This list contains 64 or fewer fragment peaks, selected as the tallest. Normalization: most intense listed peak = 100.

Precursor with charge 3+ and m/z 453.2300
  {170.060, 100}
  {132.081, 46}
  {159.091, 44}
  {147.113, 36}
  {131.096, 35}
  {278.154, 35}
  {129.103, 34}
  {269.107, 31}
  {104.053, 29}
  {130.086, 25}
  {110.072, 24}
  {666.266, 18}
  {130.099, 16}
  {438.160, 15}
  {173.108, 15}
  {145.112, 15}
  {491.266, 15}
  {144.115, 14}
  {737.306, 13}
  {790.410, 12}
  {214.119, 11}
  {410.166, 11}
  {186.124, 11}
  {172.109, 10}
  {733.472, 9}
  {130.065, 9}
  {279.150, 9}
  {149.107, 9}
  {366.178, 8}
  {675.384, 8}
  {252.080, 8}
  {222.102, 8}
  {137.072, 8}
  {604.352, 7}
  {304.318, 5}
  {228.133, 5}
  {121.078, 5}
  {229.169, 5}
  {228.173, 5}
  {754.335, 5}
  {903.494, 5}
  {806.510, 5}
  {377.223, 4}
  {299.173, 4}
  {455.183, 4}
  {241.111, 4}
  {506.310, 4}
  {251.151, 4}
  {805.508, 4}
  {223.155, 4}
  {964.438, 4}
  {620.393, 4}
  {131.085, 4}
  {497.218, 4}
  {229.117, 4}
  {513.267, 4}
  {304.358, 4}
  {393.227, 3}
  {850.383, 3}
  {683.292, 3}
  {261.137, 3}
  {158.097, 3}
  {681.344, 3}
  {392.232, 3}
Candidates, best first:
1) WMHIDALNVMK 99%
Modifications: none; Formula: C61H96N16O15S2; Monoisotopic mass: 1356.6682 Da; Precursor error: -0.1 ppm; Intensity explained: 38%; Protein match: Cytosol aminopeptidase (1281173, Q7PYI2); Residues: 490-500; Protein's organism: Anopheles gambiae; Observed mass: 1356.668 Da; Order not fixed by the main ion series: W1-H3
Annotation: 147.113 y1 +K, 278.154 y2 +M, 377.223 y3 +V, 491.266 y4 +N, 604.352 y5 +L, 675.384 y6 +A, 790.410 y7 +D, 903.494 y8 +I, 455.183 b3 +WMH, 683.292 b5 +ID, 754.335 b6 +A, 129.103 y1-H2O, 130.086 y1-NH3, 964.438 b8-NH3, 299.173 internal ALN, 366.178 internal HID, 497.218 internal MHID, 104.053 immonium M, 110.072 immonium H, 159.091 immonium W

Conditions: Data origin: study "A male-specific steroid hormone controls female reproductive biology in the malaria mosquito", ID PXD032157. The sample under study is from Anopheles gambiae str. PEST. The sample: material: female atrium (lower reproductive tract); treatment: mated to unlabelled male; time: 24 hours post-mating; extract: pellet (insoluble fraction). The protein sample was treated with trypsin for digestion. Setup: Q Exactive HF, HCD.